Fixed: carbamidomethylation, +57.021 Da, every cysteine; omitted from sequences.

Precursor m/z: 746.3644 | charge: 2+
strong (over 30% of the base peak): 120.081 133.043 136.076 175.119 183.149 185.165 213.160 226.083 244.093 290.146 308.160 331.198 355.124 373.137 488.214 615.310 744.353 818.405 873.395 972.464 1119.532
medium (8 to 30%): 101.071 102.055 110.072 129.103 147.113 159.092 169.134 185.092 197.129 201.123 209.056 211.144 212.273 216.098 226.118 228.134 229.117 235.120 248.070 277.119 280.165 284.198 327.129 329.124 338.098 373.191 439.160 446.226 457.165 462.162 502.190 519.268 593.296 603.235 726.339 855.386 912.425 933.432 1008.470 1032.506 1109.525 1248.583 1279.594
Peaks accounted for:
y1 +K 147.113
y3 +PS 331.198
y4 +D 446.226
y5 +F 593.296
y7 +PQ 818.405
y8 +D 933.432
y9 +V 1032.506
y10 +S 1119.532
b2 +VL 213.160
b3 +C 373.191
y1-H2O 129.103
a2 185.165
internal CSVD 462.162
internal DPQF 488.214
imm. Q 101.071
imm. F 120.081
imm. C(cam) 133.043
Call: VLCSVDPQFDPSK, 99%
Modifications: only the fixed ones | Theoretical neutral mass: 1490.7075 Da | Error: +4.5 ppm | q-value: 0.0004 | Protein's organism: Saccharomyces cerevisiae | Residues whose order the peaks leave open: V1-L2, P7-Q8, P11-S12

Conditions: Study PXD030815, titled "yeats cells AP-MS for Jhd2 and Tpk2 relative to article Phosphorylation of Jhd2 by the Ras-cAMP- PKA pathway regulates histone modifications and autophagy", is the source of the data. Organism of origin: Saccharomyces cerevisiae. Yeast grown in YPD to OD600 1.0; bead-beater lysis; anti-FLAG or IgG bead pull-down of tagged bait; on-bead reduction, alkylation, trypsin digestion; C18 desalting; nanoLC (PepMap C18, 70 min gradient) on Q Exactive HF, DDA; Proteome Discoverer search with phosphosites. Experimental condition: material: affinity-purified protein complexes from cell lysate; medium: YPD rich medium; time: grown to OD600 1.0; extract: anti-FLAG or IgG bead affinity purification, on-bead trypsin digest. The sample was digested using trypsin. Instrument: Q Exactive HF, HCD.